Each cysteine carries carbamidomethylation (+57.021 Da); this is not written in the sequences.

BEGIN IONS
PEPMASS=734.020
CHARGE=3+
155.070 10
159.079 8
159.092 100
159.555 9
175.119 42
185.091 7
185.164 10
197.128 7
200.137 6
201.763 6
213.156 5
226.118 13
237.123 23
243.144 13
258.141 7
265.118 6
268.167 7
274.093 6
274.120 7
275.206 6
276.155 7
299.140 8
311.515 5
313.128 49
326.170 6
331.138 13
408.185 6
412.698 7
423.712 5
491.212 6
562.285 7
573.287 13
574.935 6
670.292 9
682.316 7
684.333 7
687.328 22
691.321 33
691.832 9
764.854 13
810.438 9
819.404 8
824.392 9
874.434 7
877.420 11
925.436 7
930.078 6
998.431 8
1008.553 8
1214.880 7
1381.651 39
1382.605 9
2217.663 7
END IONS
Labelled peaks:
175.119  y1
573.287  y4
687.328  y5
824.392  y6
412.698  y6^2
925.436  y7
1381.651  y11
691.321  y11^2
764.854  y12^2
331.138  b3
819.404  b7
670.292  y5-17
682.316  y11-18^2
877.420  y14-17^2
313.128  b3-18
197.128  int PV
243.144  int NK
274.120  int SW
326.170  int PVE
159.092  imm(W)
Peptide call: GSWVNKFPVEMTHNHNFR (probable)
Modifications: none; Calculated monoisotopic mass: 2199.0432 Da; Matched intensity: 62%; Bonds covered: 8 of 17; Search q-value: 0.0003; Protein's organism: Homo sapiens; Neutral mass: 2199.038 Da; Residues the ladder does not order: G1-W3, V4-K6, P8-M11, H15-F17

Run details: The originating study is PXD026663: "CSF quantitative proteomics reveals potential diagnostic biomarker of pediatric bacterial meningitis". Organism: Homo sapiens. Sample conditions: material: cerebrospinal fluid. Cleavage enzyme: trypsin. The mass spectrometer was Q Exactive. These are deconvoluted peaks, so an ion of higher charge, the precursor included, can appear at its 1+ m/z.